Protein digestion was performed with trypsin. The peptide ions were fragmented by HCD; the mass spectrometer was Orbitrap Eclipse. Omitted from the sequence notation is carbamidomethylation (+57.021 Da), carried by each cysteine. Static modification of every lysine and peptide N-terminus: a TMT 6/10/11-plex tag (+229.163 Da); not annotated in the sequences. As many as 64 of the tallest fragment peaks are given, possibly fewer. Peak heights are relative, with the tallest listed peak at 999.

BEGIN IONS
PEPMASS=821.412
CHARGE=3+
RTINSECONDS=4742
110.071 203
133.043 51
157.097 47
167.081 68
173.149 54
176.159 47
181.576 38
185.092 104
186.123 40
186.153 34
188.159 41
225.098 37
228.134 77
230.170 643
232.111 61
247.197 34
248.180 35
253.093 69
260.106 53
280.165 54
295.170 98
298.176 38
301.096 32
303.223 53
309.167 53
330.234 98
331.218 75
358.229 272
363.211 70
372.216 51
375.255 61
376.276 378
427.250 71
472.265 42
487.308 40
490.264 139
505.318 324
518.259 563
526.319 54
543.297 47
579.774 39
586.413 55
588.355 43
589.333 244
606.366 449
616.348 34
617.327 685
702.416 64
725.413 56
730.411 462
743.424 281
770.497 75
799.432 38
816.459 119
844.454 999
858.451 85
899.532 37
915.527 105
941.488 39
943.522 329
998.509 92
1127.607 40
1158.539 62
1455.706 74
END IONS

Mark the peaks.
y1 376.276
y2 505.318
y3 606.366
y4 743.424
y4 2+ 372.216
y5 858.451
b1 358.229
b2 518.259
b3 617.327
b4 730.411
b5 844.454
b6 943.522
b8 1127.607
y2-H2O 487.308
y3-H2O 588.355
y3-NH3 2+ 295.170
y4-H2O 725.413
y4-H2O 2+ 363.211
y6-CH4SO 941.488
y7-CH4SO 998.509
y8-CH4SO 1158.539
y11-CH4SO 1455.706
a1 330.234
a2 490.264
a3 589.333
a4 702.416
a5 816.459
a6 915.527
internal PS-CO 157.097
internal PS-H2O 167.081
internal PS 185.092
internal DH-CO 225.098
internal IN 228.134
internal CV-CO 232.111
internal DH 253.093
internal CV 260.106
internal PSL-H2O 280.165
internal PSL 298.176
Imm-H 110.071
Imm-C(cam) 133.043
intact tag 230.170

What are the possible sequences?
QCVINVPSLCGM(ox)DHTEK
Reliability: almost certain, 99%

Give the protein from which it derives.
Protein kinase C (Prkca, Q4VA93), residues 142 to 158.

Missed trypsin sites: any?
Count: 0.